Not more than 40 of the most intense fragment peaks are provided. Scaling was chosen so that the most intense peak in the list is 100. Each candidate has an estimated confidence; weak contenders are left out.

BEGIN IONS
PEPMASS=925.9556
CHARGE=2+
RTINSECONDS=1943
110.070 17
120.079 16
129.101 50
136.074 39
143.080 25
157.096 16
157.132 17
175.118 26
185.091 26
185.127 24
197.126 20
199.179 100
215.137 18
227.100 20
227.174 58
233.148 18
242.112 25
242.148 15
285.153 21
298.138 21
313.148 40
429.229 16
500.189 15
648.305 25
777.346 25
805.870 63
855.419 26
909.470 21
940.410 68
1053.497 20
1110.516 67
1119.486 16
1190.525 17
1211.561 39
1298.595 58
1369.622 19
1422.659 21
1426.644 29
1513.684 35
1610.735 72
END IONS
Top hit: ILSDPEASDNDKYVALT
Reliability: possible
Neutral mass: 1849.897 Da
Assigned peaks: 136.074: immonium Y; 199.179: a(2); 215.137: y(2)-H2O; 227.174: b(2); 233.148: y(2); 298.138: int. PEA; 429.229: b(4); 1422.659: y(13)

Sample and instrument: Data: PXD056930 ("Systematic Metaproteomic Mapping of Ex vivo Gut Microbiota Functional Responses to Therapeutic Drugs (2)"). The study tests how 312 therapeutic compounds affect the metaproteomes of six ex vivo cultured human gut microbiota, looking at functional redundancy and antimicrobial resistance proteins. This deposit holds two label-free runs from the drug-screen plates. Sample conditions: organism: human gut metagenome; material: feces (ex vivo cultured gut microbiota). Digestion enzyme: trypsin. The peptide ions were fragmented by HCD; the mass spectrometer was Orbitrap Exploris 480.